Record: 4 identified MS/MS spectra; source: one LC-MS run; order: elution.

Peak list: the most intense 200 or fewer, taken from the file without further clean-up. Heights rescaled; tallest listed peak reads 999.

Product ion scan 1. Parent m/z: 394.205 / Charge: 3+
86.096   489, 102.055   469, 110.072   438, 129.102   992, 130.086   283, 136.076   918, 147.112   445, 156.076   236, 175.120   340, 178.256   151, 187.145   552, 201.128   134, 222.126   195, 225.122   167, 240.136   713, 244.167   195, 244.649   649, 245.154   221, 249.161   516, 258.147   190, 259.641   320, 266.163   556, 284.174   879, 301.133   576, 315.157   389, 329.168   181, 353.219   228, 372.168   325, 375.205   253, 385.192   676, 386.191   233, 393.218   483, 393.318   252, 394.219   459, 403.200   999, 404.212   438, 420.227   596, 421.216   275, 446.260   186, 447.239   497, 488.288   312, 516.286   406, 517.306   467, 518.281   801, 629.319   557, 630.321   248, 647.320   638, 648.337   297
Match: EKYIEAYHK, probability 99%
Calculated monoisotopic mass: 1179.5924 Da
Matched intensity: 56%
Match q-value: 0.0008
Explained peaks: y1+ (147.112), y2+ (284.174), y3+ (447.239), y4+ (518.281), y4++ (259.641), y5+ (647.320), b2+ (258.147), b3+ (421.216), y1-H2O+ (129.102), y1-NH3+ (130.086), y2-H2O+ (266.163), y5-H2O++ (315.157), b2-H2O+ (240.136), b3-H2O+ (403.200), b4-H2O+ (516.286), a1+ (102.055), int. YH (301.133), int. AYH (372.168), immonium L/I (86.096), immonium H (110.072), immonium Y (136.076)

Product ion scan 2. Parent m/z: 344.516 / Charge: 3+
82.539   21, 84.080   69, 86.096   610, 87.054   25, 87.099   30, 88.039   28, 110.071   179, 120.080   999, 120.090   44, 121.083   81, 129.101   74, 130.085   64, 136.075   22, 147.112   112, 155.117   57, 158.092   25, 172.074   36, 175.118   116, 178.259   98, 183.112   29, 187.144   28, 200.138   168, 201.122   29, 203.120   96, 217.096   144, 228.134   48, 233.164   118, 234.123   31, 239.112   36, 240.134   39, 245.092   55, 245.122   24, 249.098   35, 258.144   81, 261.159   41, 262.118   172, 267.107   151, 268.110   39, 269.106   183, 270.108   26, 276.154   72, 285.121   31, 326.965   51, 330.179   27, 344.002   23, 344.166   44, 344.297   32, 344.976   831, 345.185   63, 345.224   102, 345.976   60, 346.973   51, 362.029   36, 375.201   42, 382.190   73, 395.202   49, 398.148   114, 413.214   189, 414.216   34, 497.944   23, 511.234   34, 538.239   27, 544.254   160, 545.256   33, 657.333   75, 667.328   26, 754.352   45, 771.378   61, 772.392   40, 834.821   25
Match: LFNIMHEK, probability 99%
Calculated monoisotopic mass: 1030.5270 Da
Matched intensity: 65%
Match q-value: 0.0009
Explained peaks: y1+ (147.112), y2+ (276.154), y3+ (413.214), y4+ (544.254), y5+ (657.333), y6+ (771.378), b2+ (261.159), b3+ (375.201), y1-H2O+ (129.101), y1-NH3+ (130.085), y2-H2O+ (258.144), y3-H2O+ (395.202), y6-NH3+ (754.352), a2+ (233.164), int. NI-CO (200.138), int. NI (228.134), int. FN-CO (234.123), int. HE-CO (239.112), int. HE-H2O (249.098), int. FN (262.118), int. HE (267.107), int. MH (269.106), int. IMH (382.190), int. MHE (398.148), int. IMHE (511.234), immonium K-NH3 (84.080), immonium L/I (86.096), immonium N (87.054), immonium H (110.071), immonium F (120.080), immonium L/I M+1 (87.099), immonium F M+1 (121.083), int. HE M+1 (268.110), int. MH M+1 (270.108), y3+ M+1 (414.216), y4+ M+1 (545.256)

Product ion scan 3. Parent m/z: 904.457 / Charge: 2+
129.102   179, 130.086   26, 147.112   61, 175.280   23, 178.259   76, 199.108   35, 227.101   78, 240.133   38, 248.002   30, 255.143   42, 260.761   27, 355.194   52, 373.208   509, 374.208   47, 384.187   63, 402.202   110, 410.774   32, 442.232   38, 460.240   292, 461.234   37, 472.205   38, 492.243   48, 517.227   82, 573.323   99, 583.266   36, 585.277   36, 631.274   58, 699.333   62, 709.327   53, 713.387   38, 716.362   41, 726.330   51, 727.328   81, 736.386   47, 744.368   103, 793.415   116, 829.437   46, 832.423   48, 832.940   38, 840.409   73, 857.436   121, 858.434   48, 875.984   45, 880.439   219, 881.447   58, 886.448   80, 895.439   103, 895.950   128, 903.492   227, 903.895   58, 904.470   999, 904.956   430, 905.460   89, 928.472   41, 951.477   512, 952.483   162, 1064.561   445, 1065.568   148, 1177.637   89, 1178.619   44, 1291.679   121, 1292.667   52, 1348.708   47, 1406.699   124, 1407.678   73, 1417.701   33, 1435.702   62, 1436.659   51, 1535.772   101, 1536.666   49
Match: GSKEDNLIASGYLSPEK, probability 99%
Calculated monoisotopic mass: 1806.9000 Da
Matched intensity: 57%
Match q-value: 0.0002
Explained peaks: y1+ (147.112), y3+ (373.208), y4+ (460.240), y5+ (573.323), y6+ (736.386), y7+ (793.415), y8+ (880.439), y9+ (951.477), y10+ (1064.561), y11+ (1177.637), y12+ (1291.679), y15++ (832.423), b4+ (402.202), b5+ (517.227), b6+ (631.274), b8+ (857.436), b9+ (928.472), b14+ (1435.702), y1-H2O+ (129.102), y1-NH3+ (130.086), y3-H2O+ (355.194), y4-H2O+ (442.232), b3-H2O+ (255.143), b4-H2O+ (384.187), b7-NH3+ (727.328), b8-NH3+ (840.409), b14-H2O+ (1417.701), a8+ (829.437), precursor-NH3++ (895.950), int. PE-CO (199.108), int. PE (227.101), int. EDNL (472.205), y3+ M+1 (374.208), b8+ M+1 (858.434), y8+ M+1 (881.447), y9+ M+1 (952.483), y10+ M+1 (1065.568)

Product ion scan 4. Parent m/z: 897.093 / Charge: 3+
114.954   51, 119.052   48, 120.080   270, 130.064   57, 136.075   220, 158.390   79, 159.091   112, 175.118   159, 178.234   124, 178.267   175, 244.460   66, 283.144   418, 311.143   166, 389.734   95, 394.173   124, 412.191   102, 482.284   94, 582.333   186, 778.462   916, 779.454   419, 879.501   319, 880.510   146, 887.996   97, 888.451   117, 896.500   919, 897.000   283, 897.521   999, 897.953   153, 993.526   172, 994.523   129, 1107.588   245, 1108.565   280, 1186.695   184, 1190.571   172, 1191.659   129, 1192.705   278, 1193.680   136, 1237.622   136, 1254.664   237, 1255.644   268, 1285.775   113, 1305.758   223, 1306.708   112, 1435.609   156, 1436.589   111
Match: FYTEWGNHDWVFNNTPVFFLR, probability 90%
Calculated monoisotopic mass: 2688.2550 Da
Matched intensity: 40%
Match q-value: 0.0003
Explained peaks: y1+ (175.118), y4+ (582.333), y6+ (778.462), y6++ (389.734), y7+ (879.501), y9+ (1107.588), y10+ (1254.664), b2+ (311.143), b3+ (412.191), b11+ (1435.609), y10-NH3+ (1237.622), b3-H2O+ (394.173), a2+ (283.144), immonium F (120.080), immonium Y (136.075), immonium W (159.091), y7+ M+1 (880.510)

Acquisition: Conditions of this sample: organism: Saccharomyces cerevisiae. Protein cleavage by trypsin. Fragmentation technique: HCD.